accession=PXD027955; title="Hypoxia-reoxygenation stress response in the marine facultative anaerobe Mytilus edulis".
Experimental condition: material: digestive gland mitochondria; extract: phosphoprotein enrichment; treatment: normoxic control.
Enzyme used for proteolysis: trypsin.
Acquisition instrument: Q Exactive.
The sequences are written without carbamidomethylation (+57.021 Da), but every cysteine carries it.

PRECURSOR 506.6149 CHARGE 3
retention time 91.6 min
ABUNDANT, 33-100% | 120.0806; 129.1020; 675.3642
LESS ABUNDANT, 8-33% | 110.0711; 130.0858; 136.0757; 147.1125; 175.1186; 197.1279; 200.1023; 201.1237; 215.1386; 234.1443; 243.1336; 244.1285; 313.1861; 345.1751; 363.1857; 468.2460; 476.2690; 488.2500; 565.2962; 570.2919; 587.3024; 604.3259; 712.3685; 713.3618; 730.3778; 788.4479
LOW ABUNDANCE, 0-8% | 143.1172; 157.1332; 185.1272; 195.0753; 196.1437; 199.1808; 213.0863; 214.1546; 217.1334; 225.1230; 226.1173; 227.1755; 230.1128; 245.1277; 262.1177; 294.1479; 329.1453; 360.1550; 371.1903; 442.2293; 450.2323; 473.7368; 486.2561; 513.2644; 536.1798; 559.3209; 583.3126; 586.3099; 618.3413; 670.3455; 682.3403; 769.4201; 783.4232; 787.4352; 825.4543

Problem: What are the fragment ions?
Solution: 147.11 [y1 +K], 234.14 [y2 +S], 363.19 [y3 +E], 476.27 [y4 +L], 604.33 [y5 +Q], 675.36 [y6 +A], 788.45 [y7 +I], 243.13 [b2 +EI], 486.26 [b4 +KD], 583.31 [b5 +P], 730.38 [b6 +F], 129.10 [y1-18], 130.09 [y1-17], 345.18 [y3-18], 586.31 [y5-18], 587.30 [y5-17], 225.12 [b2-18], 468.25 [b4-18], 565.30 [b5-18], 712.37 [b6-18], 825.45 [b7-18], 513.26 [b9-17^2], 215.14 [a2], 157.13 [internal IA-28], 185.13 [internal IA], 200.10 [internal AQ], 213.09 [internal DP], 217.13 [internal PF-28], 244.13 [internal KD], 245.13 [internal PF], 313.19 [internal IAQ], 360.16 [internal DPF], 371.19 [internal QLE], 442.23 [internal AQLE], 488.25 [internal KDPF], 120.08 [imm F]

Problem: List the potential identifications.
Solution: EIKDPFIAQLESK
Chance of being right: 90%

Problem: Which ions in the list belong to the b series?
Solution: b2, b4, b5 and b6.

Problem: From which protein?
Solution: NME8 (MEDL_10408, A0A8S3QGN5), residues 142 to 154.